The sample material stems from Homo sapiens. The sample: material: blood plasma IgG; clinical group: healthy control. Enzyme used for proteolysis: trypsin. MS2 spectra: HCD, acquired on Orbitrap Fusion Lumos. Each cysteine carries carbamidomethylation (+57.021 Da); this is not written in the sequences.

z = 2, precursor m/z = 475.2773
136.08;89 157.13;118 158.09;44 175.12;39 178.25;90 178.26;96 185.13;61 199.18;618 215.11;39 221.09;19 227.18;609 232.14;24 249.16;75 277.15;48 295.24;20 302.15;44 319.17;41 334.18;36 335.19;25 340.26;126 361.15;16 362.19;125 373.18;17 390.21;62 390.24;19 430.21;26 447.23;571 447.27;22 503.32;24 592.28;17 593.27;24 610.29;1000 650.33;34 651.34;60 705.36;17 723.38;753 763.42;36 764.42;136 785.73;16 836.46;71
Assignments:
m/z 447.23: y3
m/z 723.38: y5
m/z 362.19: y5 2+
m/z 836.46: y6
m/z 227.18: b2
m/z 390.24: b3
m/z 503.32: b4
m/z 430.21: y3-NH3
m/z 199.18: a2
m/z 249.16: IY-CO internal
m/z 277.15: IY internal
m/z 136.08: immonium Y
ID: LIYLYHK - 0.55; or IYLLSNAR - 0.05
Neutral mass: 948.540 Da